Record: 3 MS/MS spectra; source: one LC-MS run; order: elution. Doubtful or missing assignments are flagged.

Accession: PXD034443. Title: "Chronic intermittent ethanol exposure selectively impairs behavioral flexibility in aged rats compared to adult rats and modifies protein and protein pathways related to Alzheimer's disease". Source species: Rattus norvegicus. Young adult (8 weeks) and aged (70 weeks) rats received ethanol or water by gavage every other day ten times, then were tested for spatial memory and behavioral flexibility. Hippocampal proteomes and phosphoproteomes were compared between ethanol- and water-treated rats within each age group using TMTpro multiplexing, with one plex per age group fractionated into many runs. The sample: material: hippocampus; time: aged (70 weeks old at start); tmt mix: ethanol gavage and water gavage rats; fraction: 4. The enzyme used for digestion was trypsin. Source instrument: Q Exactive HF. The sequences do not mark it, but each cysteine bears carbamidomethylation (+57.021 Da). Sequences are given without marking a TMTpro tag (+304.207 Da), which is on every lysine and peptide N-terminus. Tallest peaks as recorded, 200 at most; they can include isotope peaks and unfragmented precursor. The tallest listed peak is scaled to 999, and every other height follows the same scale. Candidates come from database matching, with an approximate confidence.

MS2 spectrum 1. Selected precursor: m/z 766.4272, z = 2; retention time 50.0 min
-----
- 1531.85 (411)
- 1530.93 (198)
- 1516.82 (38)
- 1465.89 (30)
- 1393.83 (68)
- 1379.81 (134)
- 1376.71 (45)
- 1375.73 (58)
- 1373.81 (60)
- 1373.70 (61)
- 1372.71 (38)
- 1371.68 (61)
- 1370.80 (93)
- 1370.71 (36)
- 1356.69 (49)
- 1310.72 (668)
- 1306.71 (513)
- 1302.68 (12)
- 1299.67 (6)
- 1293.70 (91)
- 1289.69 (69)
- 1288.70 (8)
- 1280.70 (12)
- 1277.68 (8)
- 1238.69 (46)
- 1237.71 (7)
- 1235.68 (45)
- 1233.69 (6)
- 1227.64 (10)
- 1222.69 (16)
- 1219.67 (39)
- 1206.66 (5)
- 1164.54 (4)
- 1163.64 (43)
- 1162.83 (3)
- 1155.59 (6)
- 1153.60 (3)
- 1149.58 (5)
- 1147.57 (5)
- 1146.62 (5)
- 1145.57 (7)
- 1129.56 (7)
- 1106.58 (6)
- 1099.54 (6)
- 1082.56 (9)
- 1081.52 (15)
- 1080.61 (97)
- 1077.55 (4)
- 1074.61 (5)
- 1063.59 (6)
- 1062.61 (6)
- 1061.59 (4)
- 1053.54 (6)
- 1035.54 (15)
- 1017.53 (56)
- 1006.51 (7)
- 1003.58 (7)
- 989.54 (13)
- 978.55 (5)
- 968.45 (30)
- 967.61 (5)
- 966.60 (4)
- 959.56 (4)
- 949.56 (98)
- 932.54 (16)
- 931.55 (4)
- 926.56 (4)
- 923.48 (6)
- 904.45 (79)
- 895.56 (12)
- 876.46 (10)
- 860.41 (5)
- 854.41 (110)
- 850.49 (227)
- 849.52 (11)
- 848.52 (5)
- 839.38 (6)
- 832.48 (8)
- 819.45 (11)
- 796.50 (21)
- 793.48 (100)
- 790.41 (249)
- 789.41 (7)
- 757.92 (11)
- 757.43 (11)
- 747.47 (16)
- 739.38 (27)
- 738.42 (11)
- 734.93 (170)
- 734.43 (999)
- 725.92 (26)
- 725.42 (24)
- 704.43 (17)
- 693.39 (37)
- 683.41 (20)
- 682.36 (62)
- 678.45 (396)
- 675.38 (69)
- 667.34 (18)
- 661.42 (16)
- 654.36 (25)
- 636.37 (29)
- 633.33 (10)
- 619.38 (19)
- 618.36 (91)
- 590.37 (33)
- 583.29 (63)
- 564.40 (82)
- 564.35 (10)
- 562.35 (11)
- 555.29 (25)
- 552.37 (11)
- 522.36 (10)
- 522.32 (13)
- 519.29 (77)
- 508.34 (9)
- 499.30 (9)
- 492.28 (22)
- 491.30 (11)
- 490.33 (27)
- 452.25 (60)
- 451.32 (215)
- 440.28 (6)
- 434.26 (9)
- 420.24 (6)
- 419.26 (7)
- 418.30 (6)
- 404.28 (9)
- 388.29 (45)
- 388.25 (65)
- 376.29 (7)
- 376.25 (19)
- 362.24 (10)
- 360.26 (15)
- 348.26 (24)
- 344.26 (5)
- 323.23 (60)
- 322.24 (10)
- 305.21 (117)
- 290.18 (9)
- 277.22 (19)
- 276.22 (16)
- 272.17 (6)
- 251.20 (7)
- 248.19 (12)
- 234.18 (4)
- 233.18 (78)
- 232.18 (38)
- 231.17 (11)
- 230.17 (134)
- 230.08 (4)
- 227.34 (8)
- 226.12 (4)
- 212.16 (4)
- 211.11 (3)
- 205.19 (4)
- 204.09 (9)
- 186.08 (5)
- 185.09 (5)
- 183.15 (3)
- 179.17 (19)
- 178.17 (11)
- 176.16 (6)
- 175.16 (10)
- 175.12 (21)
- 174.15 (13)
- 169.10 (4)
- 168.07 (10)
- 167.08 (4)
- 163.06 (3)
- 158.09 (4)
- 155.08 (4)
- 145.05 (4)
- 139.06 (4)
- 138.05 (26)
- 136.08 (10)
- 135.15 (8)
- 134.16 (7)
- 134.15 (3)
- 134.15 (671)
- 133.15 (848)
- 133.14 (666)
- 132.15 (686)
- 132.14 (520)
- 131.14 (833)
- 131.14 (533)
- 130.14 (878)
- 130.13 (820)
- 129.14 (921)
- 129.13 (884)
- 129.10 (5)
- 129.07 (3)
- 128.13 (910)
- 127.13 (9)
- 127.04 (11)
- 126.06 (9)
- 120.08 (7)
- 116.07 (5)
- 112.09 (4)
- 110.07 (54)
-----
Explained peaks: nothing assigned
Candidate peptides: unknown

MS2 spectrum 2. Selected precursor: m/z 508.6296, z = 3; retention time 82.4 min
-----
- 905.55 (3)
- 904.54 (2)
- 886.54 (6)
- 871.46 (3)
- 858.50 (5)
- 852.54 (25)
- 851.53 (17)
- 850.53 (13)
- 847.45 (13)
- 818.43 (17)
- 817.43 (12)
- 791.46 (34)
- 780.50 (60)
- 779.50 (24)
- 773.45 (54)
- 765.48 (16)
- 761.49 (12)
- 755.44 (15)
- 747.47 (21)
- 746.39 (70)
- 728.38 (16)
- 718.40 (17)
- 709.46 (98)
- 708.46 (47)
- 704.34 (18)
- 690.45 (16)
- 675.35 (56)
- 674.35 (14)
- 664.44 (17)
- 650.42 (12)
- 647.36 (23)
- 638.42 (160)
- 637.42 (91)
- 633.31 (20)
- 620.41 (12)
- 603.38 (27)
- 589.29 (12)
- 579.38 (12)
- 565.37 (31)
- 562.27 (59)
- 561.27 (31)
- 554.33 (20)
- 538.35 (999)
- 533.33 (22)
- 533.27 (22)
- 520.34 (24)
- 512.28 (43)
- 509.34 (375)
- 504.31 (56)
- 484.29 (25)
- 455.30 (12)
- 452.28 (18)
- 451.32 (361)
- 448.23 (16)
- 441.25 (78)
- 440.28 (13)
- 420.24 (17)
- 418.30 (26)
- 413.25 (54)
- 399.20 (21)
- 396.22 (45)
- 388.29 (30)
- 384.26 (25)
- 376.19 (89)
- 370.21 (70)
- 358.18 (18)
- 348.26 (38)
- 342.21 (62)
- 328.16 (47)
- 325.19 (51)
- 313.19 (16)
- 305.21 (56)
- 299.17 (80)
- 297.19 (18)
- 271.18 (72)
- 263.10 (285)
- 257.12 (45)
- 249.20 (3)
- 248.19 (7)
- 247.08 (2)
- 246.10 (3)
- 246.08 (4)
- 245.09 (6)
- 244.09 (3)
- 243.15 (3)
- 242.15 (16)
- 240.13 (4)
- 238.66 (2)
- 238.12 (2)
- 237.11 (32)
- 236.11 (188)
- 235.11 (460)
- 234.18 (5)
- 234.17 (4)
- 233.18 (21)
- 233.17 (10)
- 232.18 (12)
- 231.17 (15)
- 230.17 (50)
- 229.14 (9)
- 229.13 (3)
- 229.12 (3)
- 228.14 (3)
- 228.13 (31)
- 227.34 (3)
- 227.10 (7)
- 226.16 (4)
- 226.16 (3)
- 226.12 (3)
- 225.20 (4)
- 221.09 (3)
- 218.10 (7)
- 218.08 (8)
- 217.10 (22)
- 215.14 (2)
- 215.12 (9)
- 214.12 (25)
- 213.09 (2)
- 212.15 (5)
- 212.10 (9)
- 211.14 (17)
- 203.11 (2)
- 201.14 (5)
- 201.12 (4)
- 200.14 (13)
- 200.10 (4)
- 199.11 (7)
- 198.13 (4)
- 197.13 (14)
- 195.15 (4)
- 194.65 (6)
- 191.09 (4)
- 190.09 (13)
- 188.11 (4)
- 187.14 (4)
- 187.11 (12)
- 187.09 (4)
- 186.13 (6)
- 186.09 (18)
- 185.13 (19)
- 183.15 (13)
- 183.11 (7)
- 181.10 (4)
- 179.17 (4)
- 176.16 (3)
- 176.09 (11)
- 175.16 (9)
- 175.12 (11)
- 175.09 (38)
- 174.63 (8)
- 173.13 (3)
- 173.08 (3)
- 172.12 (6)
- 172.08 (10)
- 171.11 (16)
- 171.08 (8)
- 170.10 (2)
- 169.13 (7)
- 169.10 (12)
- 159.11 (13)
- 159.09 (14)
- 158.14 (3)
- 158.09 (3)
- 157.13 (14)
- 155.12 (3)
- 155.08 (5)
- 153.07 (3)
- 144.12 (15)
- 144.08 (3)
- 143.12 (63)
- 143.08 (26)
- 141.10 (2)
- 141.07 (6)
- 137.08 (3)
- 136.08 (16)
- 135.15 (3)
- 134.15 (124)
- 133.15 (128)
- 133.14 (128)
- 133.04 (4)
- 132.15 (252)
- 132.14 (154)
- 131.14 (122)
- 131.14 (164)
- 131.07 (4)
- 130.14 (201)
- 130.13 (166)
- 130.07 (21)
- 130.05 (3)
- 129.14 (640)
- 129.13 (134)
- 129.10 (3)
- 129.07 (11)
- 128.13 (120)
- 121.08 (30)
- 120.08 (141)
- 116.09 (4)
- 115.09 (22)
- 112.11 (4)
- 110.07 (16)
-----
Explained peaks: nothing assigned
Candidate peptides: unassigned

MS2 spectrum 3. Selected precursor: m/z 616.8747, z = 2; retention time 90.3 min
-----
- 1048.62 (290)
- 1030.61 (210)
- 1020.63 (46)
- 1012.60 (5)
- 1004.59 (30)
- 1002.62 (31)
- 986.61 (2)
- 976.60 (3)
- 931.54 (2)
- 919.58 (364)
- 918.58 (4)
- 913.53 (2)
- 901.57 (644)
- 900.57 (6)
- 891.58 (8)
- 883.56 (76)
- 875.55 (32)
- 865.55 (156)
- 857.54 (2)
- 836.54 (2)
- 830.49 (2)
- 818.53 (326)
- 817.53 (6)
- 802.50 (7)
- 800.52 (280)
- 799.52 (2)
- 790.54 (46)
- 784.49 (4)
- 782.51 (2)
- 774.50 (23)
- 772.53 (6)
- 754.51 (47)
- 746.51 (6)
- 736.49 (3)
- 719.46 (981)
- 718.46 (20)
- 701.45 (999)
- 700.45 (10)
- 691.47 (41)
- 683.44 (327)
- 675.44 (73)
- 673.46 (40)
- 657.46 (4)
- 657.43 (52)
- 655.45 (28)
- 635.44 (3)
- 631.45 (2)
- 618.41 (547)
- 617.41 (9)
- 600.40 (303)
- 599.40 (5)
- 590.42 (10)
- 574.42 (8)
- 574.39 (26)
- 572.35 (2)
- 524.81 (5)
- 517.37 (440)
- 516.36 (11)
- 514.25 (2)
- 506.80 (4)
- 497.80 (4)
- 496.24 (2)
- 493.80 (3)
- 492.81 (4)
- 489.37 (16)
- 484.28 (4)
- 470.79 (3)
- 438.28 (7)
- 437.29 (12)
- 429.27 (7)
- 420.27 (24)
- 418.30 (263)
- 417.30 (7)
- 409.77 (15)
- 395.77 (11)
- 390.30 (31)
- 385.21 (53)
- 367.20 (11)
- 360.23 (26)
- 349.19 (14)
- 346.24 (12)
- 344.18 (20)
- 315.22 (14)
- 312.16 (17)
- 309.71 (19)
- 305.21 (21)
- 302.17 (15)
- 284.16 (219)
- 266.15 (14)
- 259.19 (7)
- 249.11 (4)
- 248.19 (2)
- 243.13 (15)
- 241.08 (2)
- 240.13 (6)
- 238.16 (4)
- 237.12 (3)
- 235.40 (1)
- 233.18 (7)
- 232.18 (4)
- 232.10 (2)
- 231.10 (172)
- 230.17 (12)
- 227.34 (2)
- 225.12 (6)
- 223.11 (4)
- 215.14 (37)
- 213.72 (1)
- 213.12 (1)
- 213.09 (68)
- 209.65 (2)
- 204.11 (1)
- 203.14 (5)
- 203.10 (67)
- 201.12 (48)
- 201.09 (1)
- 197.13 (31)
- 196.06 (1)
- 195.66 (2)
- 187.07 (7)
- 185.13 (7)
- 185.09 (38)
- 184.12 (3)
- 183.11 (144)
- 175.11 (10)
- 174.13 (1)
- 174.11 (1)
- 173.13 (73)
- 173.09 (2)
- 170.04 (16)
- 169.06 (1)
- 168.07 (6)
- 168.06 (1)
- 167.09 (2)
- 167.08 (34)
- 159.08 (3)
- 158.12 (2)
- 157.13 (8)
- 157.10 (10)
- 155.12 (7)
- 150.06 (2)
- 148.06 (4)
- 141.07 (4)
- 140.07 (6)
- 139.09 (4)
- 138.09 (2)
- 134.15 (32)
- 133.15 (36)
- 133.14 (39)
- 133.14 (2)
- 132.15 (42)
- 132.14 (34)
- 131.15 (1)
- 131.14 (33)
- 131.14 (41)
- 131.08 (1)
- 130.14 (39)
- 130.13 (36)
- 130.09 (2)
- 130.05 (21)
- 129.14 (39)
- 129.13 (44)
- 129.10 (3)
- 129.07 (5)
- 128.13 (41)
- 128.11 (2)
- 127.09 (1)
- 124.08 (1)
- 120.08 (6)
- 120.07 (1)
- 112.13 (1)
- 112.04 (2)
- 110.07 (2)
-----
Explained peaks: nothing assigned
Candidate peptides: none found